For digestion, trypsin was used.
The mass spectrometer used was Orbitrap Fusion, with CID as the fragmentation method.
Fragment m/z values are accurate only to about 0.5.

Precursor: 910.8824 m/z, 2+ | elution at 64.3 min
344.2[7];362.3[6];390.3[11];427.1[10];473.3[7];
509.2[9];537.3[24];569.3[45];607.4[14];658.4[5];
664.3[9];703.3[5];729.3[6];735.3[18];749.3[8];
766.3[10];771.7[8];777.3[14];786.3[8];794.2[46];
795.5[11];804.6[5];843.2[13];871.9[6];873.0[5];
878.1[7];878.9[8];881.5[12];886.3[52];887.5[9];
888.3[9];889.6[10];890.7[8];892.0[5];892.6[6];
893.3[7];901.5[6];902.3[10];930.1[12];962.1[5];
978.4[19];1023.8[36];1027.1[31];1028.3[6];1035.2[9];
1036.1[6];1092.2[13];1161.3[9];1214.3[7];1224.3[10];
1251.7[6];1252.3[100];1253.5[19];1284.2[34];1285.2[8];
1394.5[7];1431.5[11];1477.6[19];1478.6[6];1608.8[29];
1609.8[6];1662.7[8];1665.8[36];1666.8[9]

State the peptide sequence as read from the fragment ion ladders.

Charge 2+ and m/z 910.8824 put the neutral mass of the precursor at 1819.750 Da.

Here is the y series, read from the C-terminus and starting from water plus a proton (19.018):
y? 344.2: +325.2 = an unread stretch
y? 569.3: +225.1 = a gap, perhaps P + Q
y? 729.3: +160.0 = C(+57.02)
y? 786.3: +57.0 = G
y? 843.2: +56.9 = G
y? 930.1: +86.9 = S
y? 1027.1: +97.0 = P
y? 1284.2: +257.1 = a gap, perhaps A + W, or C(+57.02) + P, or E + Q, or R + T
y? 1431.5: +147.3 = F
From the end of the y ladder to the whole peptide (MH+): 389.3 = C(+57.02) with the terminal +229.16

b ladder from the N-terminus, baseline proton = 1.007:
b1 390.3: +389.3 = C(+57.02) with the terminal +229.16
b2 537.3: +147.0 = F
b4 794.2: +256.9 = a gap, perhaps A + W, or C(+57.02) + P, or E + Q, or R + T
b6 978.4: +184.2 = a gap, perhaps A + L/I, or P + S
b7 1035.2: +56.8 = G
b8 1092.2: +57.0 = G
b9 1252.3: +160.1 = C(+57.02)
b11 1477.6: +225.3 = a gap, perhaps P + Q
b12 1608.8: +131.2 = M
b13 1665.8: +57.0 = G
From the final b ion to the full peptide (MH+, water subtracted): 136.9 = H

Result: (tmt)-C(cam)F[256.9 Da]PSGGC(cam)[225.3 Da]MGH, incomplete where a mass is shown.

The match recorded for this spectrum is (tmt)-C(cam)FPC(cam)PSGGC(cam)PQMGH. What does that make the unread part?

256.9 = PC(cam) (calculated 257.083)
225.3 = PQ (calculated 225.111)
Peptide mass: 1819.747 Da (calculated).

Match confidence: very high
Fragment assignments:
1252.3 → b9
794.2 → b4
569.3 → y5
1665.8 → b13
1284.2 → y12
1027.1 → y10
1608.8 → b12
537.3 → b2
1477.6 → b11
978.4 → b6
843.2 → y8
1092.2 → b8
930.1 → y9
1431.5 → y13
390.3 → b1
766.3 → a4
509.2 → a2
1035.2 → b7
1666.8 → b13 13C
786.3 → y7
1285.2 → y12 13C
344.2 → y3
1478.6 → b11 13C
729.3 → y6
1609.8 → b12 13C
362.3 → a1
1036.1 → b7 13C
1028.3 → y10 13C